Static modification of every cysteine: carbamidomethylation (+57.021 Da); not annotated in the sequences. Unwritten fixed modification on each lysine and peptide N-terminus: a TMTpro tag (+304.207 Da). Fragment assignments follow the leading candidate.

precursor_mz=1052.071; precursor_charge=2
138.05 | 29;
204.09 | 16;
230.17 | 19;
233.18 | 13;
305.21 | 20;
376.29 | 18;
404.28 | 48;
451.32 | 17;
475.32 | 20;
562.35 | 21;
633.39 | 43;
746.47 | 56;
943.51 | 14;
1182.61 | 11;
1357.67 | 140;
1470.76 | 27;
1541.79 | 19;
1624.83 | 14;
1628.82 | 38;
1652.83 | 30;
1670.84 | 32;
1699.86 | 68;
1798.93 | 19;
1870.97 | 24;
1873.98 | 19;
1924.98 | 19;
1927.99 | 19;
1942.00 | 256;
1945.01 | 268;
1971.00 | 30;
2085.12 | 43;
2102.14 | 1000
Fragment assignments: [(305.21, "intact tag"), (376.29, "a1"), (404.28, "b1"), (451.32, "y1"), (475.32, "b2"), (562.35, "b3"), (633.39, "b4"), (746.47, "b5"), (1182.61, "b9"), (1357.67, "y9"), (1470.76, "y10"), (1541.79, "y11"), (1624.83, "a13"), (1628.82, "y12"), (1652.83, "b13"), (1699.86, "y13")]
Peptide: VASALPGMENVQEK with a sodium ion in place of a proton (+21.982 Da) (unlocalised)
ID confidence: 0.90
Runners-up: none in contention
Protein: Ras-related protein Rab-6B (Rab6b, A0A0G2JT78) | Location: 170-183

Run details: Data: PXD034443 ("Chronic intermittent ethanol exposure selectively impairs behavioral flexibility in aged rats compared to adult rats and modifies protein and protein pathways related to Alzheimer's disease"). Sample origin: Rattus norvegicus. enzyme=trypsin. The measurements were made on Q Exactive HF.